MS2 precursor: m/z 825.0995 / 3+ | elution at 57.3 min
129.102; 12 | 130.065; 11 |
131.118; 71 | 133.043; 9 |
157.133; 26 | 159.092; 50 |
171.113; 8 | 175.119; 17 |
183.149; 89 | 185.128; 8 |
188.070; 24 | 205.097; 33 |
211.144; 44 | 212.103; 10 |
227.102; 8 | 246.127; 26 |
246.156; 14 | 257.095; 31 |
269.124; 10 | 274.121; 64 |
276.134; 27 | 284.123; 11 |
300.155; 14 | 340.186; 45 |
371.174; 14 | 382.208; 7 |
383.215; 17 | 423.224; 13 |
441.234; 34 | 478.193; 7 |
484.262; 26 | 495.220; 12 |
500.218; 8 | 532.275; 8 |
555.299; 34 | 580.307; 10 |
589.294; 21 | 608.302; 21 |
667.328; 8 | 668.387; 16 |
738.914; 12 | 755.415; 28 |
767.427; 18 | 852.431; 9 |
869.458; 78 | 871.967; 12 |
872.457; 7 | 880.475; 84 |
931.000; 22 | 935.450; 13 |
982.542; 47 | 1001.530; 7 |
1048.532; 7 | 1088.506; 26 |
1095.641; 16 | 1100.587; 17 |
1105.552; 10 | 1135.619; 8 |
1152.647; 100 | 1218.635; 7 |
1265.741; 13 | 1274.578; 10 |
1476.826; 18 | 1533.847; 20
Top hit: IC(+57.02)PIETPEGPNIGLINSLATHAR, firm, 99%
PTMs: carbamidomethylation on C2 | Formula: C107H177N31O34S | Theoretical neutral mass: 2472.2795 Da | Precursor mass error: -1.1 ppm | Share of listed intensity explained: 71% | Bond coverage: 17 of 22 | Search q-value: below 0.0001 | Source protein: DNA-directed RNA polymerase subunit beta (rpoB, B8GZW7) | Residues: 566-588 | Species: Caulobacter vibrioides | Neutral mass: 2472.277 Da | Order not fixed by the main ion series: I1-C2, P7-E8, P10-N11, G13-L14, A19-T20
Assignments: y1 175.119 | y2 246.156 | y3 383.215 | y5 555.299 | y6 668.387 | y7 755.415 | y8 869.458 | y9 982.542 | y11 1152.647 | y12 1265.741 | y14 1476.826 | y14^2 738.914 | y15 1533.847 | y15^2 767.427 | y17^2 880.475 | y18^2 931.000 | y21^2 1100.587 | b2 274.121 | b3 371.174 | b4 484.262 | y8-17 852.431 | y11-17 1135.619 | y17-17^2 871.967 | a2 246.127 | internal LA-28 157.133 | internal IG 171.113 | internal PI-28 183.149 | internal LA 185.128 | internal PI 211.144 | internal PN 212.103 | internal PE 227.102 | internal GPN 269.124 | internal PEG 284.123 | internal PIE 340.186 | internal GPNI 382.208 | internal PIET 441.234 | internal PEGPN 495.220 | internal C(+57.02)PIE 500.218 | internal PEGPNI 608.302 | internal PIETPE 667.328 | immonium C(cam) 133.043

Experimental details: Sample from Caulobacter vibrioides. Sample details: strain: NA1000 derivative; material: cells; extract: anti-FLAG co-immunoprecipitation after formaldehyde crosslinking. Digestion enzyme: trypsin. Fragmentation was carried out by HCD, with Q Exactive Plus as the instrument.